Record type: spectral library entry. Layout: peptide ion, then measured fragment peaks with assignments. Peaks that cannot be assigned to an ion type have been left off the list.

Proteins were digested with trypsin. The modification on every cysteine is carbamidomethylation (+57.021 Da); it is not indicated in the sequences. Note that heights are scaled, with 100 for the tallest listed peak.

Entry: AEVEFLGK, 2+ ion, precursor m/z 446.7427
72.082 <35> "immonium V"
84.045 <15> "immonium E-18"
84.081 <13> "immonium K-17"
86.097 <70> "immonium L/I"
102.056 <31> "immonium E"
120.081 <19> "immonium F"
129.102 <21> "y1-18"
130.086 <8> "y1-17"
147.113 <11> "y1"
173.092 <100> "a2"
186.124 <8> "y2-18"
187.108 <2> "y2-17"
201.087 <63> "b2"
201.123 <20> "int. EV-28"
204.134 <37> "y2"
229.118 <18> "int. EV"
249.123 <4> "int. EF-28"
277.118 <4> "int. EF"
300.156 <5> "b3"
317.218 <19> "y3"
346.702 <2> "y6^2+"
376.187 <15> "int. VEF"
464.287 <25> "y4"
575.318 <5> "y5-18"
593.328 <13> "y5"
692.399 <7> "y6"
Conf.: firm, 99%